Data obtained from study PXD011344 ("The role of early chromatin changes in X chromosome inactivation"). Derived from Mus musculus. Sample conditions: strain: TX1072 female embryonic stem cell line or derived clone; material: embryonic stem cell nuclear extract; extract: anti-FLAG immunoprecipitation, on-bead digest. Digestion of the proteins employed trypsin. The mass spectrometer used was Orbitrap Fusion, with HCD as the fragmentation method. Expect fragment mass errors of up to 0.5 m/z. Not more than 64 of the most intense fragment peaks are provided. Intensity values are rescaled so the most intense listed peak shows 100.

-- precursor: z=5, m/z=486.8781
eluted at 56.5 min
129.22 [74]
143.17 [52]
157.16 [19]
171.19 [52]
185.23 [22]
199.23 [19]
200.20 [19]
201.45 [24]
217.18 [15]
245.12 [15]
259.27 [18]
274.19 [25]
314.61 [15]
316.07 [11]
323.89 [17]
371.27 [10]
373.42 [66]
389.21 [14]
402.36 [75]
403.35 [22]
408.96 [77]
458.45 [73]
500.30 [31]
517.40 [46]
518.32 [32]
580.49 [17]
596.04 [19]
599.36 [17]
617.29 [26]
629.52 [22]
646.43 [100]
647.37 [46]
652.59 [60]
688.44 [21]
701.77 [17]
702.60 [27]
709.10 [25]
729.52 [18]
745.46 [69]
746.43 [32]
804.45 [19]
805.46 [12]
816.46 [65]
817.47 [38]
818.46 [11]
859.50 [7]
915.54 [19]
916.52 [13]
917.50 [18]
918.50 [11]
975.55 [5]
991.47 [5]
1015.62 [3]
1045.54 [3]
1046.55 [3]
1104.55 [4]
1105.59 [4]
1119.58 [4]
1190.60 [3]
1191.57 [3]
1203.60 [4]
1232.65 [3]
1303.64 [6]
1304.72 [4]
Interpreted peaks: 402.36 [y3+ +VRK]; 517.40 [y4+ +D]; 259.27 [y4++]; 646.43 [y5+ +E]; 323.89 [y5++]; 745.46 [y6+ +V]; 373.42 [y6++]; 816.46 [y7+ +A]; 408.96 [y7++]; 915.54 [y8+ +V]; 458.45 [y8++]; 185.23 [b2+ +IA]; 804.45 [b7+]; 917.50 [b8+ +L]; 1045.54 [b9+ +K]; 1303.64 [b11+ +EE]; 652.59 [b11++]; 709.10 [b12++ +L]; 596.04 [b16+++]; 129.22 [y1-H2O+]; 157.16 [a2+ or b3++]; 403.35 [y3+ iso1]; 647.37 [y5+ iso1]; 746.43 [y6+ iso1]; 805.46 [b7+ iso1]; 817.47 [y7+ iso1]; 916.52 [y8+ iso1]; 918.50 [b8+ iso1]; 1304.72 [b11+ iso1]
Top hit: IAKESQFLKEELVVAVEDVRK
Probability correct: 99%
Could also be: none close
Monoisotopic mass: 2429.3530 Da; Share of listed intensity explained: 66%; Cleavages seen: 12 of 20; Observed mass: 2429.354 Da